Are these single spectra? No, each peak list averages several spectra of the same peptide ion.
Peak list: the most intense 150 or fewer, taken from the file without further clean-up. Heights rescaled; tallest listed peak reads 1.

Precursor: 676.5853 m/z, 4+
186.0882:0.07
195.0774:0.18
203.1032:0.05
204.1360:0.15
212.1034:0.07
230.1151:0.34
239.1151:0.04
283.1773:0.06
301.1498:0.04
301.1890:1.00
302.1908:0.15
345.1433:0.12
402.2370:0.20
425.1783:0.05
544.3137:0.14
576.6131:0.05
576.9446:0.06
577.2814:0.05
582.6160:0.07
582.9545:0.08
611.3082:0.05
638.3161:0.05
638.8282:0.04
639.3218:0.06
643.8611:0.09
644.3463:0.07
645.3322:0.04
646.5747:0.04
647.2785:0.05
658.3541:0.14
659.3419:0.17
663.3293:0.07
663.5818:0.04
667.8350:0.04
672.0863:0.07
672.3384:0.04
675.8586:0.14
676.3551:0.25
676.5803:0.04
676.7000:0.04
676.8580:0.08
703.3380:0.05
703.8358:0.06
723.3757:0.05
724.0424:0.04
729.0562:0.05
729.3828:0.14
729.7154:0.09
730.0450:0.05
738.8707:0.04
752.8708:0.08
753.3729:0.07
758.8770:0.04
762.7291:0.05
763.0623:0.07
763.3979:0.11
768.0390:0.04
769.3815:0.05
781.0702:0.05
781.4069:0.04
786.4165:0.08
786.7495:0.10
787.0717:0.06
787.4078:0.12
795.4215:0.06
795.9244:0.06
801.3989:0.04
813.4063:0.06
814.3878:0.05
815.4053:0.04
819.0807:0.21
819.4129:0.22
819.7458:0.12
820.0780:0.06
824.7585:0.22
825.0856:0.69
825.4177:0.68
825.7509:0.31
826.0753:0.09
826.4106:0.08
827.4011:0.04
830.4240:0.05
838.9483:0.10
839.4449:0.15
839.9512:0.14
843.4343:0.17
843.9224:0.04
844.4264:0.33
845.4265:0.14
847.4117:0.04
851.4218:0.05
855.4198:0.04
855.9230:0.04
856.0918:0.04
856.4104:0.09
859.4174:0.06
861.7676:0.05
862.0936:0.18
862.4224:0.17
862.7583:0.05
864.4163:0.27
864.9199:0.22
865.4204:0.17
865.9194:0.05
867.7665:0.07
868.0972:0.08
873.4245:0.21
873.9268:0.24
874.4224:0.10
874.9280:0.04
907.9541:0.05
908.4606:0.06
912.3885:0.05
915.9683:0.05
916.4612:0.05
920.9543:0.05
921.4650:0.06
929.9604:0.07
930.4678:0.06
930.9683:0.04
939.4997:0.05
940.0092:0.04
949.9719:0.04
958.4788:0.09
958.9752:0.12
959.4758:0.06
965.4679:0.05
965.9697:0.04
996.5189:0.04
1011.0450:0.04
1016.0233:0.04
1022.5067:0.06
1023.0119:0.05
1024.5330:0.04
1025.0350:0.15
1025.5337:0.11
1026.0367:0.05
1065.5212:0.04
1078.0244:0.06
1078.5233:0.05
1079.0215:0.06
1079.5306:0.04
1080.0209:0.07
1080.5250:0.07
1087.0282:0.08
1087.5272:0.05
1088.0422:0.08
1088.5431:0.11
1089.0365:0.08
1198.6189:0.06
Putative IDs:
- TQDATHGNSLSHRVPGSIGQ[+15.9949]NQTPGK (0.99)
Mods: oxidation on Q20
Monoisotopic mass: 2702.3121 Da
Matched intensity: 33%
Protein's organism: Escherichia coli
Assignments: y2 at 204.1360 | b2-H2O at 212.1034 | b2 at 230.1151 | y3-H2O at 283.1773 | y3 at 301.1890 | y3 iso1 at 302.1908 | b3 at 345.1433 | y4 at 402.2370 | int. DATH at 425.1783 | b17 3+ at 582.6160 | b17 3+ iso1 at 582.9545 | b19 3+ at 639.3218 | y6 at 644.3463 | precursor-H2O 4+ at 672.0863 | precursor-NH3 4+ at 672.3384 | precursor 4+ at 676.5803 | b13 2+ at 703.3380 | b13 2+ iso1 at 703.8358 | b14 2+ at 752.8708 | b14 2+ iso1 at 753.3729 | y22 3+ at 763.3979 | b22 3+ at 768.0390 | y23 3+ at 787.0717 | y23 3+ iso1 at 787.4078 | b15 2+ at 801.3989 | y8-H2O at 827.4011 | b17-H2O 2+ at 864.4163 | b17-H2O 2+ iso1 at 864.9199 | b17-H2O 2+ iso2 at 865.4204 | b17-H2O 2+ iso3 at 865.9194 | b17 2+ at 873.4245 | b17 2+ iso1 at 873.9268 | b17 2+ iso2 at 874.4224 | b17 2+ iso3 at 874.9280 | b9 at 912.3885 | b18-H2O 2+ at 920.9543 | b18-NH3 2+ at 921.4650 | b18 2+ at 929.9604 | b18 2+ iso1 at 930.4678 | b18 2+ iso2 at 930.9683 | b19-NH3 2+ at 949.9719

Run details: Organism(s): Escherichia coli. Fragmentation was done with HCD.